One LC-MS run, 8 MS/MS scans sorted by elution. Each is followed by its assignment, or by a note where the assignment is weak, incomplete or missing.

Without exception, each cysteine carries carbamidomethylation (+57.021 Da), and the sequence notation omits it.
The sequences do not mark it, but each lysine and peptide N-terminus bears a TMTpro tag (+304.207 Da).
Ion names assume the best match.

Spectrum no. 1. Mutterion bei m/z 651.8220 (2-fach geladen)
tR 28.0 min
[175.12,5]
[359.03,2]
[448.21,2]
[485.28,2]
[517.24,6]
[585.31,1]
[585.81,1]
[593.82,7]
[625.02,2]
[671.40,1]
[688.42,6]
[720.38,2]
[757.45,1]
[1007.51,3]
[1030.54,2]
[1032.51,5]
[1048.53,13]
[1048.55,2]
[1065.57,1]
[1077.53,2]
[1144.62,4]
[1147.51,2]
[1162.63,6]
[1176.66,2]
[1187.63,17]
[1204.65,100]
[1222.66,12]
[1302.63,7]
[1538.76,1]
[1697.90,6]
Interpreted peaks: 175.12 [y1+ +R], 448.21 [y4+ +SDA], 688.42 [b4+], 517.24 [y5-H3PO4+], 671.40 [b4-NH3+], 757.45 [b5-H3PO4+], 1030.54 [b8-H3PO4+], 1302.63 [precursor+]
Proposed sequence: AALQS[+79.9663]SDAR, 0.85 or other, 0.15
Mods: phosphorylation on S5 | Elemental formula: C44[13C]7H89N14[15N]2O21P | Order not shown by the fragments: A1-Q4, S6-A8

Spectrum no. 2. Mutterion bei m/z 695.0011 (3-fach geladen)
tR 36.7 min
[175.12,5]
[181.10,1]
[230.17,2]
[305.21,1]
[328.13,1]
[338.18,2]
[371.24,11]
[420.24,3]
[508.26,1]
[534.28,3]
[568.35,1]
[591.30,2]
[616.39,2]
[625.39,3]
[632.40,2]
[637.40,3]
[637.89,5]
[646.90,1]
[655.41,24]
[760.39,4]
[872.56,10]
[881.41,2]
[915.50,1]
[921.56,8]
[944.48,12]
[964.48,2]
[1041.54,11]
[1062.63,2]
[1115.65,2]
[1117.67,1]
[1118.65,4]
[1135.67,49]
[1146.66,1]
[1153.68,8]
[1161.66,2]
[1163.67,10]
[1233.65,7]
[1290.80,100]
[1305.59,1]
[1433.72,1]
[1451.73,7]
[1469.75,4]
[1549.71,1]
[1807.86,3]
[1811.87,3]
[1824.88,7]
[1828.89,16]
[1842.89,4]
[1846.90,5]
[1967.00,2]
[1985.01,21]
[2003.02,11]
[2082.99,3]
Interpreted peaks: 175.12 [y1+ +R], 760.39 [y8+], 944.48 [y10+ +PS], 1549.71 [y16+], 534.28 [b3+ +GGD], 591.30 [b4+ +G], 915.50 [b7+ +APR], 1451.73 [y16-H3PO4+], 1041.54 [b9-H3PO4+], 1305.59 [b11-H2O+], 2082.99 [precursor+], 305.21 [intact tag]
Proposed sequence: GGDGAPRGS[+79.9663]PSPASVSSGR, 0.90
Mods: phosphorylation on S9 | Elemental formula: C75[13C]7H137N26[15N]2O33P | Order not shown by the fragments: G1-D3, A5-R7, G8-S9, P10-S11, P12-G18

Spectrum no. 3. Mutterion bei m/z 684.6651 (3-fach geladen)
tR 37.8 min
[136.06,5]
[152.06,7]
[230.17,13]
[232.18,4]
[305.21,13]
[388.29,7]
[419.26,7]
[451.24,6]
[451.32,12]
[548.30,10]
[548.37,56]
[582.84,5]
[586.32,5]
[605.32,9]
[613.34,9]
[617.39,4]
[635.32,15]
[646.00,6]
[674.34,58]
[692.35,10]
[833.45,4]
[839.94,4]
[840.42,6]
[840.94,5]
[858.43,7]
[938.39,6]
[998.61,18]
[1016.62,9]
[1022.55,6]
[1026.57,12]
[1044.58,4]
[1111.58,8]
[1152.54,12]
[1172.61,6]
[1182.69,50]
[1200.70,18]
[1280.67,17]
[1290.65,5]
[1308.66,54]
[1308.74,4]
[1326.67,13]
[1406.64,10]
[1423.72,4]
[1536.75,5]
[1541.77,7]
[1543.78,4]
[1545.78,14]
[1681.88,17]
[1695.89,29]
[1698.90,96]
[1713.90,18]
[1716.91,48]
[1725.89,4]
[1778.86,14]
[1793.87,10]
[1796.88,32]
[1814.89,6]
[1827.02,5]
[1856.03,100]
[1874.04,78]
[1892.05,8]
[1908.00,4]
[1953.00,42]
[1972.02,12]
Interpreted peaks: 451.32 [y1+ +K], 548.37 [y2+ +P], 1280.67 [y8+], 419.26 [b1+ +N], 548.30 [b2+ +E], 605.32 [b3+ +G], 617.39 [y3-H3PO4+], 998.61 [y6-H3PO4+], 1182.69 [y8-H3PO4+], 674.34 [b4-H3PO4+], 858.43 [b6-H3PO4+], 938.39 [b6-H2O+], 1111.58 [b8-H3PO4+], 1406.64 [b10-H3PO4+], 305.21 [intact tag]
Proposed sequence: NEGS[+79.9663]PSPRQS[+79.9663]PK, 0.90
Mods: phosphorylation on S4 and phosphorylation on S10 | Elemental formula: C68[13C]14H138N20[15N]4O32P2 | Order not shown by the fragments: P5-S10

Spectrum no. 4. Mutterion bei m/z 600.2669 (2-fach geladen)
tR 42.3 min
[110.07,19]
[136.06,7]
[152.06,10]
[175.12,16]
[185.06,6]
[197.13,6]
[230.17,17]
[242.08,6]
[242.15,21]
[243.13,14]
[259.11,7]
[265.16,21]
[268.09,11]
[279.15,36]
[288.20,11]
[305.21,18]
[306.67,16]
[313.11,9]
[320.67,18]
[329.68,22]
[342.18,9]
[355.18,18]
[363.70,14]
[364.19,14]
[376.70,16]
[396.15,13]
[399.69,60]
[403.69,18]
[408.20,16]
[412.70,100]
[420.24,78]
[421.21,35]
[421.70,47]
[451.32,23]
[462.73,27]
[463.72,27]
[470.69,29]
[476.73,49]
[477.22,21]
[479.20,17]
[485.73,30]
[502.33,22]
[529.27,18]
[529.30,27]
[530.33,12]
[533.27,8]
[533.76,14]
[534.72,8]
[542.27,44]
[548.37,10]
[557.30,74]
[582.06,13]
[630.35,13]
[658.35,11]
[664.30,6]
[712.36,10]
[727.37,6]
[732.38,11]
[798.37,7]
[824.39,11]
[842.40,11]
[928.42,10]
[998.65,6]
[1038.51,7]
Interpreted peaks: 420.24 [b1+ +D], 557.30 [b2+ +H], 658.35 [b3+ +T], 470.69 [b5++ +S[+79.9663]D], 534.72 [b6++ +Q], 242.15 [y2-H2O+], 243.13 [y2-NH3+], 727.37 [b4-H3PO4+], 364.19 [b4-H3PO4++], 842.40 [b5-H3PO4+], 421.70 [b5-H3PO4++], 485.73 [b6-H3PO4++], 529.30 [a2+], 630.35 [a3+], 110.07 [imm(H)], 305.21 [intact tag]
Proposed sequence: DHTS[+79.9663]DQL, 0.99
Mods: phosphorylation on S4 | Elemental formula: C40[13C]7H76N11[15N]2O21P | Order not shown by the fragments: S4-D5

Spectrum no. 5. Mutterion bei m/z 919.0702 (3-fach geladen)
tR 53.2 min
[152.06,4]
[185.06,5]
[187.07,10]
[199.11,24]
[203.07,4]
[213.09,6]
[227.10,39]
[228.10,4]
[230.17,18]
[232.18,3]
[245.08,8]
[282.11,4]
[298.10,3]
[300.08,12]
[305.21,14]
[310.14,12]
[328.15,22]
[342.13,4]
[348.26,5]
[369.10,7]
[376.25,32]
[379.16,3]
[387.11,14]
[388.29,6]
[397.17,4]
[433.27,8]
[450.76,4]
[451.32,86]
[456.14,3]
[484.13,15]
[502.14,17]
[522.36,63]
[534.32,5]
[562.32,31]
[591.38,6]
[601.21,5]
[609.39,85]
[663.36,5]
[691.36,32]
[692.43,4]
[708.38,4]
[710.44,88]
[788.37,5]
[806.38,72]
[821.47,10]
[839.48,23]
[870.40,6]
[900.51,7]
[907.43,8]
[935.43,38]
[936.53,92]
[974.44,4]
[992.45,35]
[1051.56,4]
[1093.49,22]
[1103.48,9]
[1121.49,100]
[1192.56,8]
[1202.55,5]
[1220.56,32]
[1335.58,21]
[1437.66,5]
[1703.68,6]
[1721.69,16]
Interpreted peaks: 451.32 [y1+ +K], 522.36 [y2+ +A], 609.39 [y3+ +S], 710.44 [y4+ +T], 839.48 [y5+ +E], 936.53 [y6+ +P], 1051.56 [y7+ +D], 376.25 [b1+ +A], 433.27 [b2+ +G], 562.32 [b3+ +E], 691.36 [b4+ +E], 806.38 [b5+ +D], 935.43 [b6+ +E], 992.45 [b7+ +G], 1121.49 [b8+ +E], 1220.56 [b9+ +V], 1335.58 [b10+ +D], 591.38 [y3-H2O+], 692.43 [y4-H2O+], 821.47 [y5-H2O+], 1437.66 [y11-H3PO4+], 788.37 [b5-H2O+], 974.44 [b7-H2O+], 1103.48 [b8-H2O+], 1202.55 [b9-H2O+], 1721.69 [b14-H3PO4+], 348.26 [a1+], 534.32 [a3+], 663.36 [a4+], 907.43 [a6+], 1093.49 [a8+], 1192.56 [a9+], 185.06 [int. DS-H2O], 187.07 [int. GE], 199.11 [int. PE-CO], 203.07 [int. DS], 213.09 [int. DP], 227.10 [int. PE], 245.08 [int. ED], 310.14 [int. PET-H2O], 328.15 [int. PET], 342.13 [int. DPE], 305.21 [intact tag]
Proposed sequence: AGEEDEGEVDSDS[+79.9663]DPETSAK, 0.55 or AGEEDEGEVDS[+79.9663]DSDPETSAK, 0.45
The doubt is over which residue is modified.

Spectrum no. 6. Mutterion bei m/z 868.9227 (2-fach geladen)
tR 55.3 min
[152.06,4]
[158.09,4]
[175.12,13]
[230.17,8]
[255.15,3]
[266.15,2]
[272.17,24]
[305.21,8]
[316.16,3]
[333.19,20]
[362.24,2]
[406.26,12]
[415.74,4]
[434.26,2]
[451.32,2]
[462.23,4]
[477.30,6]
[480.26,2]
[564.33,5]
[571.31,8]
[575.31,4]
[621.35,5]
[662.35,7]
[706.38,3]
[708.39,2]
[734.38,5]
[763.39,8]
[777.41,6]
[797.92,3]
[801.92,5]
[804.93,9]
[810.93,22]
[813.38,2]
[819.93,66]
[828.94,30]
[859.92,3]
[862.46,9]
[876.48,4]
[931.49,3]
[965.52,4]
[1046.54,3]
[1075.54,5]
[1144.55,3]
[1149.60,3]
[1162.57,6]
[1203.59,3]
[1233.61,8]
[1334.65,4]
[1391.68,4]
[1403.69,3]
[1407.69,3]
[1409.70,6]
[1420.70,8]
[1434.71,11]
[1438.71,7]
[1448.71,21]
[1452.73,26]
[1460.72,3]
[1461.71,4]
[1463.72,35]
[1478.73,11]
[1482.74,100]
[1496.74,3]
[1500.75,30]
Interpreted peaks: 175.12 [y1+ +R], 333.19 [y3+ +GT], 462.23 [y4+ +E], 575.31 [y5+ +L], 662.35 [y6+ +S], 763.39 [y7+ +T], 862.46 [y8+ +V], 406.26 [b1+ +T], 477.30 [b2+ +A], 564.33 [b3+ +S], 621.35 [b4+ +G], 708.39 [b5+ +S], 158.09 [y1-NH3+], 316.16 [y3-NH3+], 931.49 [y9-H3PO4+], 1075.54 [y11-H3PO4+], 1162.57 [y12-H3PO4+], 1233.61 [y13-H3PO4+], 777.41 [b6-H3PO4+], 876.48 [b7-H3PO4+], 819.93 [precursor-H3PO4++], 859.92 [precursor-H2O++], 305.21 [intact tag]
Proposed sequence: TASGSS[+79.9663]VTSLEGTR, 0.98
Mods: phosphorylation on S6 | Elemental formula: C61[13C]7H119N18[15N]2O30P | Order not shown by the fragments: G12-T13

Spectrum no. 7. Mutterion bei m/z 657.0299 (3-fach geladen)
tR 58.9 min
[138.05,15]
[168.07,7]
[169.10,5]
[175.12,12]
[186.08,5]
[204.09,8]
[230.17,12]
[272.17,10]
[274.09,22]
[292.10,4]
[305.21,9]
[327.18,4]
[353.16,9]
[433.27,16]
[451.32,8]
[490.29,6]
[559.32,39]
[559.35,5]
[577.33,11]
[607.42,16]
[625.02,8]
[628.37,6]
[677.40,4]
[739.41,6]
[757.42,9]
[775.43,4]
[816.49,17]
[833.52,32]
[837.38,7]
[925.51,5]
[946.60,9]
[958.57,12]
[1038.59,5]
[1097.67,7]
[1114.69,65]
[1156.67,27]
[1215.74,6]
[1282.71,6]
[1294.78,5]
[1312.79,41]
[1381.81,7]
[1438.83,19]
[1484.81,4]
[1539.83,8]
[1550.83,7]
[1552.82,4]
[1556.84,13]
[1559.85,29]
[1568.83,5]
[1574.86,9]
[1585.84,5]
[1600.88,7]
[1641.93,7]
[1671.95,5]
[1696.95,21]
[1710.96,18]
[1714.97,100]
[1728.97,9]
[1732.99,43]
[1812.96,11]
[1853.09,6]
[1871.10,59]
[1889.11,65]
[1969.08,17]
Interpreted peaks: 175.12 [y1+ +R], 607.42 [y2+ +K], 833.52 [y4+ +PE], 946.60 [y5+ +L], 1114.69 [y7+ +PA], 1215.74 [y8+ +T], 1312.79 [y9+ +P], 433.27 [b1+ +Q], 490.29 [b2+ +G], 816.49 [y4-NH3+], 1097.67 [y7-NH3+], 1294.78 [y9-H2O+], 1381.81 [y10-H3PO4+], 1438.83 [y11-H3PO4+], 559.32 [b3-H3PO4+], 757.42 [b5-H3PO4+], 837.38 [b5-H2O+], 925.51 [b7-H3PO4+], 1038.59 [b8-H3PO4+], 1969.08 [precursor+], 305.21 [intact tag]
Proposed sequence: QGS[+79.9663]PTPALPEKR, 0.98
Mods: phosphorylation on S3 | Elemental formula: C71[13C]14H144N19[15N]4O27P | Order not shown by the fragments: P6-A7, P9-E10

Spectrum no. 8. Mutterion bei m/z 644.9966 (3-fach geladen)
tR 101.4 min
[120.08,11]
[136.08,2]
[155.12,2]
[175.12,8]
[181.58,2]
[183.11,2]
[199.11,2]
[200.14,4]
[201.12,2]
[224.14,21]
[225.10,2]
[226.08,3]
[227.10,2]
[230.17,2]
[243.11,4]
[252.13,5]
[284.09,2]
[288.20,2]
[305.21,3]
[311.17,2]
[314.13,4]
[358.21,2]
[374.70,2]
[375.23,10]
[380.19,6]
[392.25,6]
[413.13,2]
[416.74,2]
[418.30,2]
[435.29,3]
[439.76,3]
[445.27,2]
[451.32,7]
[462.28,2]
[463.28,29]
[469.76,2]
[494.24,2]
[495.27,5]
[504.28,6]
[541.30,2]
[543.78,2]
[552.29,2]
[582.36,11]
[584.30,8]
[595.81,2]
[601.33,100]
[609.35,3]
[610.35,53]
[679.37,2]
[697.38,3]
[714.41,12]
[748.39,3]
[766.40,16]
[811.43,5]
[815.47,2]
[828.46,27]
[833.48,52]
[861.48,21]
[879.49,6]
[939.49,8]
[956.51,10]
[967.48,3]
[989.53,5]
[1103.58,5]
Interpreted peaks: 175.12 [y1+ +R], 288.20 [y2+ +L], 375.23 [y3+ +S], 504.28 [y4+ +E], 601.33 [y5+ +P], 714.41 [y6+ +I], 828.46 [y7+ +N], 956.51 [y8+ +Q], 392.25 [b1+ +S], 463.28 [b2+ +A], 610.35 [b3+ +F], 697.38 [b4+ +S], 358.21 [y3-NH3+], 584.30 [y5-NH3+], 811.43 [y7-NH3+], 939.49 [y8-NH3+], 469.76 [y8-H2O++], 445.27 [b2-H2O+], 679.37 [b4-H2O+], 766.40 [b5-H3PO4+], 879.49 [b6-H3PO4+], 435.29 [a2+], 582.36 [a3+], 183.11 [int. SL-H2O], 199.11 [int. PE-CO], 201.12 [int. SL], 227.10 [int. PE], 243.11 [int. QN], 314.13 [int. PES], 120.08 [imm(F)], 305.21 [intact tag]
Proposed sequence: SAFSS[+79.9663]LQNIPESLR, 0.85 or SAFS[+79.9663]SLQNIPESLR, 0.10
The doubt is over which residue is modified.
Mods: phosphorylation on S5 | Elemental formula: C75[13C]7H135N20[15N]2O29P | Order not shown by the fragments: S5-L6

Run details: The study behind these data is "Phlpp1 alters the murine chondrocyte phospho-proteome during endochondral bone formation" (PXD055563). The sample comes from Mus musculus. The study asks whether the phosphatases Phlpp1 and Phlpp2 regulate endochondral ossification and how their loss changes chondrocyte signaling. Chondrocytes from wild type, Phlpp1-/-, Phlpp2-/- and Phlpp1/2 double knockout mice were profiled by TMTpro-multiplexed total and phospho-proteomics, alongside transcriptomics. Sample conditions: material: chondrocytes; extract: phosphopeptide enriched (Fe-NTA); fraction: 10. Proteolytic enzyme: trypsin. Spectrometer: Orbitrap Fusion Lumos.